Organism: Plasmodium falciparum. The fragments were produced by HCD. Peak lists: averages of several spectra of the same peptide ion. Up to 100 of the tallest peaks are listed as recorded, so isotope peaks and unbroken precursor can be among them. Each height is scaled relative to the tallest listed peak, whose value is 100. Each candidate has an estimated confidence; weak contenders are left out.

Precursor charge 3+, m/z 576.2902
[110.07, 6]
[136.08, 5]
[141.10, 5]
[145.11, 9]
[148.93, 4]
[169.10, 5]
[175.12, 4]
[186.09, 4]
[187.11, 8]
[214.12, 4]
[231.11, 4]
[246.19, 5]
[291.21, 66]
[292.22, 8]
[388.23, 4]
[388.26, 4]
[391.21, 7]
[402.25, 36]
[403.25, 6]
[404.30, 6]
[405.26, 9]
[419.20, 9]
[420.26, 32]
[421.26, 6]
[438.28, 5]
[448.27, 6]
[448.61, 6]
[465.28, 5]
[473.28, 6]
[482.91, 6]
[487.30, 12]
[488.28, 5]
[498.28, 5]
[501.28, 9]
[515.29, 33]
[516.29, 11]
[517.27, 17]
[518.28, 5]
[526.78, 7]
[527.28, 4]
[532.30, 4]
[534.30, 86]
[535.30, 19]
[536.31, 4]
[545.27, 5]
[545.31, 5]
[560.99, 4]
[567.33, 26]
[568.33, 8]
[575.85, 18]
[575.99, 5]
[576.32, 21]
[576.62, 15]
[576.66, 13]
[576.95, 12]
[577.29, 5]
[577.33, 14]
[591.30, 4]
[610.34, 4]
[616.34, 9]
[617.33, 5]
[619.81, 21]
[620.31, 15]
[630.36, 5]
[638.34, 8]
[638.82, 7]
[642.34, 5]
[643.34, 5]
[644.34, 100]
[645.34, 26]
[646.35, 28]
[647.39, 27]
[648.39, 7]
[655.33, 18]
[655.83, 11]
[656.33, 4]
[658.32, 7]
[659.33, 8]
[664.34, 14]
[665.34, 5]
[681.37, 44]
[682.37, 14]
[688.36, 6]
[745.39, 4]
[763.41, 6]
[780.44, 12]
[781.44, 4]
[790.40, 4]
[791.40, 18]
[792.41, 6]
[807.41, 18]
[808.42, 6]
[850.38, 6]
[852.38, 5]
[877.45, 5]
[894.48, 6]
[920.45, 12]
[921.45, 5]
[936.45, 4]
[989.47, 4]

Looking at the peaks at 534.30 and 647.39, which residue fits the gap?
The distance between the peaks is 113.09, which fits the residue mass of leucine or isoleucine (L/I), 113.08.

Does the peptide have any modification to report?
The answer is yes: an iTRAQ 4-plex tag on the N-terminus, carbamidomethylation on C8 and an iTRAQ 4-plex tag on K12.

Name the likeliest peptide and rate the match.
(itraq4)-SSPVEFEC(cam)INEK(itraq4)
ID confidence: 99%

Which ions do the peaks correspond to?
cleaved tag = 145.11; y1 = 291.21; y1 isotope = 292.22; a3 = 388.23; y2-H2O = 402.25; y2-H2O isotope = 403.25; y2 = 420.26; y2 isotope = 421.26; a4 = 487.30; b4 = 515.29; y3-H2O = 516.29; y3-NH3 = 517.27; y3-NH3 isotope = 518.28; y3 = 534.30; y3 isotope = 535.30; y3 2nd isotope = 536.31; a5 = 616.34; y4-NH3 = 630.36; b5 = 644.34; b5 isotope = 645.34; y4 = 647.39; y4 isotope = 648.39; a6 = 763.41; y5-NH3 = 790.40; b6 = 791.40; b6 isotope = 792.41; y5 = 807.41; y5 isotope = 808.42; b7 = 920.45; b7 isotope = 921.45; y6 = 936.45